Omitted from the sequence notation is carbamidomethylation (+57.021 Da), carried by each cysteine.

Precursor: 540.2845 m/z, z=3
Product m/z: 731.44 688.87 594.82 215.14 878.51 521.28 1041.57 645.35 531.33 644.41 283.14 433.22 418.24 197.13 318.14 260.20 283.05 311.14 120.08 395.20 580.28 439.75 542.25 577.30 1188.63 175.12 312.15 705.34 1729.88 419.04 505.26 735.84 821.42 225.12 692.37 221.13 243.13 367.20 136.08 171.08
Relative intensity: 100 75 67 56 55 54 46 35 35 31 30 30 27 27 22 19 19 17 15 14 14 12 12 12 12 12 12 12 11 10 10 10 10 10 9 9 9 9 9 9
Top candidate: ELSTFYFSIIKDR
Probability correct: 90%
Modified residues: none | Calculated monoisotopic mass: 1617.8403 Da | Precursor mass error: -5.3 ppm | Bonds covered: 10 of 12 | Protein: Isoleucine--tRNA ligase, mitochondrial (IARS2, A0A0B8RZH4) | Organism: Sus scrofa | Stretches of unproven order: E1-L2, K11-D12
Peak identities:
175.12 y1
418.24 y3
531.33 y4
644.41 y5
731.44 y6
878.51 y7
439.75 y7++
1041.57 y8
521.28 y8++
1188.63 y9
594.82 y9++
645.35 y10++
688.87 y11++
243.13 b2
225.12 b2-H2O
312.15 b3-H2O
215.14 a2
283.14 int(FY-CO)
311.14 int(FY)
120.08 F immonium
136.08 Y immonium

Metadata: The biological material was derived from Sus scrofa domesticus. Conditions of this sample: material: spermatozoa. Cleavage enzyme: trypsin. MS/MS acquired on TripleTOF 5600.